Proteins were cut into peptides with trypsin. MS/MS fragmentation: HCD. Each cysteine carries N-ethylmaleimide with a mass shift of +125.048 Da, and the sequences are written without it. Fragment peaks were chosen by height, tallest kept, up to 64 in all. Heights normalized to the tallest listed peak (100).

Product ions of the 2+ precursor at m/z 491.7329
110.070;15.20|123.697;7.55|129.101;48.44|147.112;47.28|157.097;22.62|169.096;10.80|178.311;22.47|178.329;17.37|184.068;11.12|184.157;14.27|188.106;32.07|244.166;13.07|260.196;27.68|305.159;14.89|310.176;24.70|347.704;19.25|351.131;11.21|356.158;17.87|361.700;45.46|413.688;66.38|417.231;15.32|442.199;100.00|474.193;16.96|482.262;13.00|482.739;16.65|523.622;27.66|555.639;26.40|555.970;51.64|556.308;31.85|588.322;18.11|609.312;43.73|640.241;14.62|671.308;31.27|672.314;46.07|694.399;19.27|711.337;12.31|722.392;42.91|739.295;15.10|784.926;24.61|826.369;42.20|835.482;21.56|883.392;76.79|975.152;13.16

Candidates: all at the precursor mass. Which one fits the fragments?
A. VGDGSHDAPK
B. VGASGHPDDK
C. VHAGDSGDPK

Chosen: A (VGDGSHDAPK).

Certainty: near certain, 99%
Marked peaks:
110.070 H immonium
129.101 a2
147.112 y1
157.097 b2
244.166 y2
413.688 y8(2+)
442.199 y9(2+)
711.337 y7
739.295 b8
826.369 y8
883.392 y9